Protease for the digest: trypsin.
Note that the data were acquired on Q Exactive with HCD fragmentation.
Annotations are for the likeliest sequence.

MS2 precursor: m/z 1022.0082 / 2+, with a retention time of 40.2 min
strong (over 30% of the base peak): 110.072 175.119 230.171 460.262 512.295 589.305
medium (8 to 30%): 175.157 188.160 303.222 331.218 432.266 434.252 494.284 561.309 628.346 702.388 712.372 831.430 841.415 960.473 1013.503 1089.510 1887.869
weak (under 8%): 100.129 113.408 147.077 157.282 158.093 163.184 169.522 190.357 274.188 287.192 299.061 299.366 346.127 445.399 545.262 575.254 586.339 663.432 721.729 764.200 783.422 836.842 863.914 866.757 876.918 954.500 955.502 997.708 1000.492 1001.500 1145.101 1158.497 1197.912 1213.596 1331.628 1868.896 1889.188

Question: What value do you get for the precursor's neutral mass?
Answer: Evaluating 2 × (m/z − 1.00728) gives 2042.002 Da.

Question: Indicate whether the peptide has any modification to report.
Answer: Yes, this peptide carries a TMT 6/10/11-plex tag on the N-terminus.

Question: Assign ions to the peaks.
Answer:
m/z 110.07: immonium H
m/z 158.09: y1-17
m/z 175.12: y1
m/z 230.17: intact tag
m/z 274.19: y2
m/z 303.22: a1
m/z 331.22: b1
m/z 432.27: a2
m/z 460.26: b2
m/z 494.28: y4-18
m/z 512.30: y4
m/z 561.31: a3
m/z 589.31: b3
m/z 702.39: b4
m/z 712.37: y6
m/z 831.43: b5
m/z 841.42: y7
m/z 954.50: y8
m/z 955.50: y8 isotope
m/z 960.47: b6
m/z 1013.50: parent-17^2+
m/z 1089.51: b7
m/z 1331.63: b9
m/z 1868.90: b14

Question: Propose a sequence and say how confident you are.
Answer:
1) (tmt)-TEELEEEIEAEHTVR (confidence 0.99)

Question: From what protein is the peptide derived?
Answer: Myosin, heavy polypeptide 13, skeletal muscle (Myh13, B1AR69), residues 1119 to 1133.